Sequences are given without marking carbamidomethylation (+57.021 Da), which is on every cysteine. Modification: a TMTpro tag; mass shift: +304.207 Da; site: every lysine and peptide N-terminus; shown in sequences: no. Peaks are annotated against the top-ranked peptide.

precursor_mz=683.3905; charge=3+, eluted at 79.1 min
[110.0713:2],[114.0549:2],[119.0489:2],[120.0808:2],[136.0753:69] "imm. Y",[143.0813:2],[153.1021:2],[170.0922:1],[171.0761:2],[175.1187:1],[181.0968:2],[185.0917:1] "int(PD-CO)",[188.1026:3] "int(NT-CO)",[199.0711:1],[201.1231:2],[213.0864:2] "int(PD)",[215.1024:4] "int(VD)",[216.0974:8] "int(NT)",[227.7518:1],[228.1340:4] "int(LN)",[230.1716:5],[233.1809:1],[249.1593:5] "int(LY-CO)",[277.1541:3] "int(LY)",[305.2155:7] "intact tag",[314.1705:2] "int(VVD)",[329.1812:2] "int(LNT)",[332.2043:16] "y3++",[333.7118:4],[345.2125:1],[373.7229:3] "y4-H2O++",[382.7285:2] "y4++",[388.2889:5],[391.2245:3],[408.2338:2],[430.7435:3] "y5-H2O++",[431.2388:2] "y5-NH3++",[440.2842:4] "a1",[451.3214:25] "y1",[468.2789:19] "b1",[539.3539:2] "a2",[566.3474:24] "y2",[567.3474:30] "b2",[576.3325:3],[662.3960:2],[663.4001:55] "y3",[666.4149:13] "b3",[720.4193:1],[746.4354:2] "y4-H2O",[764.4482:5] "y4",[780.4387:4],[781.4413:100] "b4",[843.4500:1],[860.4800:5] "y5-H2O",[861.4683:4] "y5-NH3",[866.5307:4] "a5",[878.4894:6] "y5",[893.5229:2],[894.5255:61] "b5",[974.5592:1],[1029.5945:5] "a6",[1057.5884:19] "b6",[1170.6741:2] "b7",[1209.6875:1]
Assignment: YVVDLYLNTPDK
Probability correct: 99%
Other contenders: n/a
Modifications: only the fixed ones | Formula: C83[13C]14H152N16[15N]4O27 | Mass error: +0.5 ppm | Organism: Homo sapiens | Observed mass: 2047.150 Da | Order not shown by the fragments: none

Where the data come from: Material from Homo sapiens was analysed. Experimental condition: material: cells. Protein digestion was performed with trypsin. Which fragmentation method? HCD.